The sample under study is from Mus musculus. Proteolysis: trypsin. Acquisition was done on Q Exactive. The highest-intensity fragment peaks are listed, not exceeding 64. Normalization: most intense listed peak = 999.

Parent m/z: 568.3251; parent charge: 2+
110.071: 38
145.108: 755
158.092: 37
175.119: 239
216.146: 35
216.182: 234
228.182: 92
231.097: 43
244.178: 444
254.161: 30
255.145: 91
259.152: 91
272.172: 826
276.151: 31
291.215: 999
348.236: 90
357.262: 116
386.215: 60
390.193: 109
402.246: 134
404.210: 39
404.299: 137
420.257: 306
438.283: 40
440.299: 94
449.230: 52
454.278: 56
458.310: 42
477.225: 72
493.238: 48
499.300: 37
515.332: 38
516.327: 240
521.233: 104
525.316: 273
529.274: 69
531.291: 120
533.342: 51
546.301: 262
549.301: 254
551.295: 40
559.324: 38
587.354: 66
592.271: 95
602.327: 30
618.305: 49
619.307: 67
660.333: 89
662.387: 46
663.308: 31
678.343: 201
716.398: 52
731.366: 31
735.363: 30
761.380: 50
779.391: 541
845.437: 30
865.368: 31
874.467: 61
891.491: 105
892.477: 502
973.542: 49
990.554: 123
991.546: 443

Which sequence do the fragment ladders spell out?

The precursor's neutral mass is 1134.636 Da, given m/z 568.3251 and charge 2+.

Here is the y series, read from the C-terminus and starting from water plus a proton (19.018):
y1 291.215: +272.197 = K(+144.10)
y2 420.257: +129.042 = E
y3 549.301: +129.044 = E
y4 678.343: +129.042 = E
y5 779.391: +101.048 = T
y6 892.477: +113.086 = L/I
Difference between MH+ and the last y ion: 243.17 = V with the terminal +144.10

b ions read from the N-terminal end; the starting point is a proton (1.007):
b1 244.178: +243.171 = V with the terminal +144.10
b2 357.262: +113.084 = L/I
b3 458.310: +101.048 = T
b4 587.354: +129.044 = E
b5 716.398: +129.044 = E
b6 845.437: +129.039 = E
What is left from the last b ion to MH+ less water: 272.20 = K(+144.10)

The spectrum matches (itraq4)-VITEEEK(itraq4), whose calculated mass is 1134.638 Da. The ladders do not distinguish L from I.

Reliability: 0.85
Also possible: (itraq4)-VLTEEEK(itraq4) (confidence 0.10)
Identified fragments (best match): {"291.215": "y1", "145.108": "intact tag", "779.391": "y5", "892.477": "y6", "244.178": "b1", "420.257": "y2", "549.301": "y3", "216.182": "a1", "678.343": "y4", "402.246": "y2-H2O", "531.291": "y3-H2O", "357.262": "b2", "440.299": "b3-H2O", "660.333": "y4-H2O", "587.354": "b4", "874.467": "y6-H2O", "716.398": "b5", "761.380": "y5-H2O", "231.097": "internal TE", "458.310": "b3", "559.324": "parent-H2O++", "845.437": "b6"}